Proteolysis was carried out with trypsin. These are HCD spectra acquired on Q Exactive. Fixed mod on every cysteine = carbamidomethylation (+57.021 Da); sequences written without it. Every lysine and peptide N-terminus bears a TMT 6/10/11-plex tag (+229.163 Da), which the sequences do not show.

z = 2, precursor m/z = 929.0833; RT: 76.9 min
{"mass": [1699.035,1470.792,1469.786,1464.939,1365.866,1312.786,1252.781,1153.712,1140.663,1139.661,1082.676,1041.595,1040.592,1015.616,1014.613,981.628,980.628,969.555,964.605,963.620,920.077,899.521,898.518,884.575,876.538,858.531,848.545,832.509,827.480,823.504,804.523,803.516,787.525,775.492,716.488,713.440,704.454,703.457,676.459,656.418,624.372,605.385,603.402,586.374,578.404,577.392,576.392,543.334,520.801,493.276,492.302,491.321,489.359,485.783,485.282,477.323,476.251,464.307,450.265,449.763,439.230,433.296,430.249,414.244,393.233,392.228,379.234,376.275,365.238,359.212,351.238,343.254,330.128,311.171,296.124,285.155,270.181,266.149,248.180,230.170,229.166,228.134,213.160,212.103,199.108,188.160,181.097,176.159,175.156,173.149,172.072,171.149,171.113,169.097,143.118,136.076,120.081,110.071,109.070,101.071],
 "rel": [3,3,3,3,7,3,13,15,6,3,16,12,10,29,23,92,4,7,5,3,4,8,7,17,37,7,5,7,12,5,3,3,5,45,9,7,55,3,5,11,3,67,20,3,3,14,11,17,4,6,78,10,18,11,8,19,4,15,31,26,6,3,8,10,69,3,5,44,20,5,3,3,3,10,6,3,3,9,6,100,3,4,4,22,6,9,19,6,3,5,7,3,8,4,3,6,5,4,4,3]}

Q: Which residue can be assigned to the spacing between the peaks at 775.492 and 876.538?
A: Spacing 101.046 -> threonine (T), residue mass 101.048.

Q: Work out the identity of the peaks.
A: 136.08: immonium Y, 143.12: int. VA-28, 169.10: int. PA, 171.11: int. VA, 181.10: int. TP-18, 199.11: int. TP, 213.16: int. VI, 228.13: int. LN, 230.17: tag ion, 266.15: int. PPA, 365.24: a1, 376.28: y1, 379.23: int. PPAL, 393.23: b1, 464.31: a2, 489.36: y2, 491.32: y7^2, 492.30: b2, 493.28: int. PPALN, 577.39: a3, 586.37: y3-17, 603.40: y3, 605.39: b3, 676.46: a4, 704.45: b4, 716.49: y4, 775.49: b5, 787.53: y5, 848.55: a6, 858.53: b6-18, 876.54: b6, 884.58: y6, 920.08: prec-18^2, 964.61: y7-17, 981.63: y7, 1082.68: y8, 1153.71: y9, 1252.78: y10, 1365.87: y11, 1464.94: y12

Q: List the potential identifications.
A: YVIVATPPALNLK - 99%

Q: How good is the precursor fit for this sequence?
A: By calculation the m/z is 929.0843, which means an error of -1.1 ppm.

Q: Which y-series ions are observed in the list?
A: y1, y2, y3, y4, y5, y6, y7, y8, y9, y10, y11 and y12.

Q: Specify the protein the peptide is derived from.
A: Amine oxidase (LOC102077099, A0A669DH30), residues 302 to 314.

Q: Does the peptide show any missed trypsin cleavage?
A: No missed sites.